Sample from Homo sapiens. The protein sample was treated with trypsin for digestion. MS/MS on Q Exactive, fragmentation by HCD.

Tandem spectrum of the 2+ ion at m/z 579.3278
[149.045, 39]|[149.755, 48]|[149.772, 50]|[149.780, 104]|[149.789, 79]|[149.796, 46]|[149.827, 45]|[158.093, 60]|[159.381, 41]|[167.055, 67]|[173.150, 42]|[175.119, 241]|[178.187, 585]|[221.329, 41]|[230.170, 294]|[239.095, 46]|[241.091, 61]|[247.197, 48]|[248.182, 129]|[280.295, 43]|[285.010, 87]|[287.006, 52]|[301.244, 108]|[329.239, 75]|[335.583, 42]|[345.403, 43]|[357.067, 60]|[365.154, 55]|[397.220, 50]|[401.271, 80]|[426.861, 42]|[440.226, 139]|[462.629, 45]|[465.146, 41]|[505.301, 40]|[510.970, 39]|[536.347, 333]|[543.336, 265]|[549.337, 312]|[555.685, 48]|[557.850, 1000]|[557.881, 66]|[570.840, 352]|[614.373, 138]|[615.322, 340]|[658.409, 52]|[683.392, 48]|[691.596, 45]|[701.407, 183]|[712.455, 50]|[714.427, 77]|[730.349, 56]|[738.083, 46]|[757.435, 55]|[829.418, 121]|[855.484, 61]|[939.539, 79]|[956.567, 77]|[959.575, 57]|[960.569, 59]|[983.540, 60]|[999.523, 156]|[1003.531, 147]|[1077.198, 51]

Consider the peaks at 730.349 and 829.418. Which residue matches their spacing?
Gap of 99.069 observed, consistent with residue mass 99.068 for valine (V).

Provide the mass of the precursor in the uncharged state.
With 1.00728 as the proton mass, (m/z − 1.00728) × 2 = 1156.641 Da.

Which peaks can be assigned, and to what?
  615.322 y6
  230.170 tag ion
  543.336 b3
  175.119 y1
  701.407 b5
  440.226 y4-17
  614.373 b4
  829.418 y8
  301.244 a1
  329.239 b1
  855.484 b7
  158.093 y1-17
  983.540 b8
  730.349 y7
  683.392 b5-18

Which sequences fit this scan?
{"(+229.16)-VVDASPGQR": "99%"}